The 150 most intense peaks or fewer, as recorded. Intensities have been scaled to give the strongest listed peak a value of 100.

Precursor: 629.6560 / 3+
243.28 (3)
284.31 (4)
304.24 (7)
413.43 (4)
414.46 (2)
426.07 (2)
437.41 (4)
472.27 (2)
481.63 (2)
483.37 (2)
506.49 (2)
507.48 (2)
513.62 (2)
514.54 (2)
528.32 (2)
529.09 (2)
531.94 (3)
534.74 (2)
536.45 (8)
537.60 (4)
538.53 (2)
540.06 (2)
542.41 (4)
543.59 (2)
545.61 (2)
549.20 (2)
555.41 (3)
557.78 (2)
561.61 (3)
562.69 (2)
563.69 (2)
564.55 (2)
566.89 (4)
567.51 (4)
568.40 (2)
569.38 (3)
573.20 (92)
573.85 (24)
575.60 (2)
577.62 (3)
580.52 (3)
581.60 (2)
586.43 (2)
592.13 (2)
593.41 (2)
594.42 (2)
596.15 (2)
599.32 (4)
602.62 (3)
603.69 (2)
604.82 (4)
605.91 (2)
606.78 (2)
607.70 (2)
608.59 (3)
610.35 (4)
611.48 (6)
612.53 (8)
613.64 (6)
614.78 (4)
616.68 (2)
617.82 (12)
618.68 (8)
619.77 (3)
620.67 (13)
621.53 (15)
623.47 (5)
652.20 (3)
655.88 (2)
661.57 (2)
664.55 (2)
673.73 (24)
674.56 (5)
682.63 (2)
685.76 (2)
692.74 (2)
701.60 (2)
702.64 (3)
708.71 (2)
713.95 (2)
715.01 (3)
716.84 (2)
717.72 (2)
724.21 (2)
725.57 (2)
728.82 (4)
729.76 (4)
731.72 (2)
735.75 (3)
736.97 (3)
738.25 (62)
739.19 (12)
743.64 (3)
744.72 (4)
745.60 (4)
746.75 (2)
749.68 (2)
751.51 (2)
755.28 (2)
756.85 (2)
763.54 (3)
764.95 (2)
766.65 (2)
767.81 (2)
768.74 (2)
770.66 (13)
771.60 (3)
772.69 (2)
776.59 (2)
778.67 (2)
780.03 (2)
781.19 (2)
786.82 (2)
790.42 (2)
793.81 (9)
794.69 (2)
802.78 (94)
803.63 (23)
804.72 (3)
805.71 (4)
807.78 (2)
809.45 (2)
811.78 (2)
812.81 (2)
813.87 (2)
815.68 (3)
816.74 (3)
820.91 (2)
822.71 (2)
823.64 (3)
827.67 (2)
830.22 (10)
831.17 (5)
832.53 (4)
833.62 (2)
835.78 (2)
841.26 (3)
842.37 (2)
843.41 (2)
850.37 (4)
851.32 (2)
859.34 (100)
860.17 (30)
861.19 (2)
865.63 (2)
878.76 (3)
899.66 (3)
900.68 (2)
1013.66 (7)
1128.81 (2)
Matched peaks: 859.34 = y16++, 802.78 = y15++ or b16++, 573.20 = y16+++, 738.25 = y14++, 673.73 = y13++, 620.67 = y12-H2O++, 542.41 = b5, 555.41 = y5
Putative peptide: GILEESDGATVIFVDGHK (95%)
Modified residues: none
Bonds covered: 4 of 17
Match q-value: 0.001
Residues the ladder does not order: G1-I2, L3-E4, S6-F13, V14-K18

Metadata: Species: Selaginella moellendorffii. Experimental condition: run type: fraction series; material: green tissue; extract: native protein extract, size exclusion chromatography; fraction: SEC fraction 20. Cleaved with trypsin. The data come from Orbitrap Fusion Lumos. Low-resolution MS/MS; allow 0.5 m/z on fragment masses.